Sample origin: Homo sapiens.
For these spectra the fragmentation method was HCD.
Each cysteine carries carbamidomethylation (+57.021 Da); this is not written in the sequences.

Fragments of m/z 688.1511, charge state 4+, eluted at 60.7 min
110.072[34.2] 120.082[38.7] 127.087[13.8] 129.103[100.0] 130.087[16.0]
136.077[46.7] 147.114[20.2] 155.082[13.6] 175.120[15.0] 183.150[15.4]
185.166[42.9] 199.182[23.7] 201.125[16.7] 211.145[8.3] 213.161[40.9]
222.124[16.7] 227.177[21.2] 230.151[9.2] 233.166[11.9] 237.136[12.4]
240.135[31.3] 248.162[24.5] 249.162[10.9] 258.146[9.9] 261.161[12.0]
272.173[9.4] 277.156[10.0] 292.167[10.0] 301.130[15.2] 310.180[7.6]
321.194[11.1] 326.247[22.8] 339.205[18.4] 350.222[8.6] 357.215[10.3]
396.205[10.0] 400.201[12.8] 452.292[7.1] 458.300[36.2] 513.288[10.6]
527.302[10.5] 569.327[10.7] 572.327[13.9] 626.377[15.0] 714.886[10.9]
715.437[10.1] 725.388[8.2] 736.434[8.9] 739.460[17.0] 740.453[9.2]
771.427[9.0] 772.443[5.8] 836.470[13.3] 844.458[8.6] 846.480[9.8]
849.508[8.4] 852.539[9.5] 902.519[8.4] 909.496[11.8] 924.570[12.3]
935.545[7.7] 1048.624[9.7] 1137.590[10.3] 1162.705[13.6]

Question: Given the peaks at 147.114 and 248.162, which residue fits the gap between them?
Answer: Gap 101.048: threonine (T), residue mass 101.048.

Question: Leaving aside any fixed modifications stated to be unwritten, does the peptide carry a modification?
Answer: Modifications to report: none.

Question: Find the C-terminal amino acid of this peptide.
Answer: Residue: lysine (K).

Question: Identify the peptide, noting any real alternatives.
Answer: EKVIILVHYLLYKYQMKEPITK (very strong)

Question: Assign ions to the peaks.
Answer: imm H = 110.072, y1-H2O = 129.103, y1-NH3 = 130.087, imm Y = 136.077, y1 = 147.114, a2 = 230.151, b2-H2O = 240.135, y2 = 248.162, b2 = 258.146, internal-VII = 326.247, b3-H2O = 339.205, internal-LVH = 350.222, b3 = 357.215, internal-VHY = 400.201, b4-H2O = 452.292, y4 = 458.300, internal-LVHY = 513.288, internal-HYLL = 527.302, y5-H2O = 569.327, y11 2+ = 714.886, y6 = 715.437, y12 2+ = 771.427, y7 = 846.480, y14 2+ = 909.496

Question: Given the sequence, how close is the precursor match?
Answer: The calculated m/z equals 688.1486; accordingly, the error equals +3.7 ppm.

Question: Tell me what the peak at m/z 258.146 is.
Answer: The ion observed at m/z 258.146 is b2. It represents the first 2 residues (EK), charge 1+.